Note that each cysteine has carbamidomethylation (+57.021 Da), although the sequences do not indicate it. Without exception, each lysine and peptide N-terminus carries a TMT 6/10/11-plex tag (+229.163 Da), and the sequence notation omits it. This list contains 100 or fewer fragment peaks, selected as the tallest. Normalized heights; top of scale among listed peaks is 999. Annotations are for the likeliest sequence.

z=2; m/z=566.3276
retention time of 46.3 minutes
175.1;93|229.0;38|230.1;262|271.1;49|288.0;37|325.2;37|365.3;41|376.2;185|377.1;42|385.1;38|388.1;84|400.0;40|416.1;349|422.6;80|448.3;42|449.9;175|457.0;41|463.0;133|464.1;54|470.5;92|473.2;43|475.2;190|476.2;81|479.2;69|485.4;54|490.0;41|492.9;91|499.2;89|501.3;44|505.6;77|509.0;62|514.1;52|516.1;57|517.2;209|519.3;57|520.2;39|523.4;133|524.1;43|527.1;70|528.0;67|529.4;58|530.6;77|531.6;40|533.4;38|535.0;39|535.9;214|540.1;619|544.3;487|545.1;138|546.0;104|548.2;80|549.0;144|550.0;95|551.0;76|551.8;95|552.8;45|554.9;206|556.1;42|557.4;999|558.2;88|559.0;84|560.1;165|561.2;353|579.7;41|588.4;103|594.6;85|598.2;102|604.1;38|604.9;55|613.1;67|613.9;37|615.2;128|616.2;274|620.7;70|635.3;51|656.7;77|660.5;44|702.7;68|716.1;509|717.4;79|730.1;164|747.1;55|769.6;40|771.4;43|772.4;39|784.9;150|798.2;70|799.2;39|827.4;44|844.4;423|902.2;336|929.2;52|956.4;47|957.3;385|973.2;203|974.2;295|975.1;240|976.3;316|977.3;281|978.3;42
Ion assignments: y1 +R 175.1, y2 +L 288.0, y4 +NN 516.1, y5 +V 615.2, y6 +T 716.1, b1 +W 416.1, b2 +T 517.2, b3 +V 616.2, b4 +N 730.1, b5 +N 844.4, b6 +L 957.3, y2-NH3 271.1, y3-NH3 385.1, b2-H2O 499.2, a1 388.1, b3-H2O or y5-NH3 598.2, parent-H2O^2 557.4
Peptide candidates:
  WTVNNLR: high
Theoretical neutral mass: 1130.6399 Da
Precursor error: +0.6 ppm
Share of listed intensity explained: 31%
Taxon: Mus musculus
Measured neutral mass: 1130.641 Da
Order not shown by the fragments: none

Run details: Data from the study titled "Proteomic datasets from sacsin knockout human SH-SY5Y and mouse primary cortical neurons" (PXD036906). The sample was prepared from Mus musculus. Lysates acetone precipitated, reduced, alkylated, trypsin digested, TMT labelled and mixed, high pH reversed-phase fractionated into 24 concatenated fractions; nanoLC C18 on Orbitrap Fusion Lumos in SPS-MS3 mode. Protein digestion was performed with trypsin. How were the ions fragmented? By CID. Expect fragment mass errors of up to 0.5 m/z.